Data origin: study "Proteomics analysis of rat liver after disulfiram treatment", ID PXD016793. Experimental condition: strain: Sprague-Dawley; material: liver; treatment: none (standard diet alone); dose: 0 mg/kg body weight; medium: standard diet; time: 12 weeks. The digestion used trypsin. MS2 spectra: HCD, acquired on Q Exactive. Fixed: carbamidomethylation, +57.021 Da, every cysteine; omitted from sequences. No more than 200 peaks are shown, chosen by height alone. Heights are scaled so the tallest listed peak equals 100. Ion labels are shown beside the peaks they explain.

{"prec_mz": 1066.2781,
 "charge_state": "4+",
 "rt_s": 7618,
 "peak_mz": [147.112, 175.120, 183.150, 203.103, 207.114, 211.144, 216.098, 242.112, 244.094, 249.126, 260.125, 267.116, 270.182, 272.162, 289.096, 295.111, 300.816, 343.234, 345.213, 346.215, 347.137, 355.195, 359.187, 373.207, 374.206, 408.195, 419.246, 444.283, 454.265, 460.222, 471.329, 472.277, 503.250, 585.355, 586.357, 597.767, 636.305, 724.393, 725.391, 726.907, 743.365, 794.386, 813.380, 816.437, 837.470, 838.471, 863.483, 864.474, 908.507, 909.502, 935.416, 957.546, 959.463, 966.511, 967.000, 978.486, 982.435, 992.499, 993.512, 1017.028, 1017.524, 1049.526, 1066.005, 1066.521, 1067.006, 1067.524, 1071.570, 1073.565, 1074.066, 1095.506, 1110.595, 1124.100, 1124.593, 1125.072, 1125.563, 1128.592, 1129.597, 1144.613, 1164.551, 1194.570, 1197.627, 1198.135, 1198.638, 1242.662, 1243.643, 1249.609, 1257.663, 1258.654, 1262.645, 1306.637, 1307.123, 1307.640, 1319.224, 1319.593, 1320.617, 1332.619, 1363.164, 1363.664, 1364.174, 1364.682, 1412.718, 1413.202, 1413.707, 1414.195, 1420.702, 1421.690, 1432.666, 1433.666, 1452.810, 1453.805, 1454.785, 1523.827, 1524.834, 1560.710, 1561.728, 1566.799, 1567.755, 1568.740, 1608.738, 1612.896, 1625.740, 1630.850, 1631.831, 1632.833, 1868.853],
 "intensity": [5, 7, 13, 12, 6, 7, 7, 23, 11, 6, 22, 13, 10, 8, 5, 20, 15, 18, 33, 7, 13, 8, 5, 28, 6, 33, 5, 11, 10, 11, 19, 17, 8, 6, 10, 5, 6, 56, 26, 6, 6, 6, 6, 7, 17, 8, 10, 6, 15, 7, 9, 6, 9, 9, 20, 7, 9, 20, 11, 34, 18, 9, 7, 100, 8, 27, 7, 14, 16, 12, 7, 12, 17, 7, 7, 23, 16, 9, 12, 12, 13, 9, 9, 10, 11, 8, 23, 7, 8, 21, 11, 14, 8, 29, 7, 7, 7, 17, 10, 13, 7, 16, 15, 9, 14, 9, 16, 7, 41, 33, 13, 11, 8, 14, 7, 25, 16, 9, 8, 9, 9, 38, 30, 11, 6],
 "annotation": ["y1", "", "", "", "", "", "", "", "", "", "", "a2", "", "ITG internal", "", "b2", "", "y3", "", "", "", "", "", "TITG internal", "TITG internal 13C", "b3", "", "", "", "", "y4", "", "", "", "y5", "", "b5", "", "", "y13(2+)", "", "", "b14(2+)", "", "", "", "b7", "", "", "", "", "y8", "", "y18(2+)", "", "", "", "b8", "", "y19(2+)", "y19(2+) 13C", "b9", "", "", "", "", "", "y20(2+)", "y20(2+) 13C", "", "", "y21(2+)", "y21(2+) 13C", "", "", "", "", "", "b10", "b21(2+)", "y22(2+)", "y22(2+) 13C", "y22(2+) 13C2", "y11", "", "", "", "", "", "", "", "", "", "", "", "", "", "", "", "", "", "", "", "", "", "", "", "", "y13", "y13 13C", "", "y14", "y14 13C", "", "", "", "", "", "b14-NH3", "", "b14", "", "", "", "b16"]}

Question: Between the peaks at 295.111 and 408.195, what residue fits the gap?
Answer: Between the peaks lies a gap of 113.084, matching leucine or isoleucine (L/I), for which the residue mass is 113.084.

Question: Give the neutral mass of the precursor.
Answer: Mass (neutral) 4261.083 Da, computed as (m/z − 1.00728) × 4.

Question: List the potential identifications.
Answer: M(+15.99)FILDKVEGDTCSLNEFTITGSTYAPIGEVQKDDKPVK
Certainty: 99%

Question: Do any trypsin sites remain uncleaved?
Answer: Missed cleavages: 2; C-terminal to K6 and K32.

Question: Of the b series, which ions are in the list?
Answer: b2, b3, b5, b7, b8, b9, b10, b14, b16 and b21.

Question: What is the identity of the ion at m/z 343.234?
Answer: The ion at m/z 343.234 is y3, corresponding to the last 3 residues (PVK), charge 1+.